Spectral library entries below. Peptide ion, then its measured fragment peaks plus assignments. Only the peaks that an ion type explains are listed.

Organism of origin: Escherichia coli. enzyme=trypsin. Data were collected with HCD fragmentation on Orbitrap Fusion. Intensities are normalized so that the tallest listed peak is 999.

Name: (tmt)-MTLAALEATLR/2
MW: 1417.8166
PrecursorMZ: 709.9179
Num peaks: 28
158.092 125 y1-NH3
175.119 694 y1
185.128 47 int(LA)
187.144 82 int(TL-CO)
215.138 113 int(TL)
243.133 58 int(LE)
271.176 197 y2-NH3
288.203 132 y2
314.170 59 int(ALE)
372.223 82 y3-NH3
389.250 70 y3
443.260 47 y4-NH3
460.287 628 y4
575.348 376 b3
589.330 74 y5
646.385 523 b4
700.912 330 precursor-H2O^2
702.412 148 y6
717.422 999 b5
773.450 229 y7
830.506 566 b6
844.487 425 y8
957.571 379 y9
959.547 553 b7
1030.584 283 b8
1058.618 776 y10
1113.621 177 b9-H2O
1131.631 183 b9
ID confidence: 0.99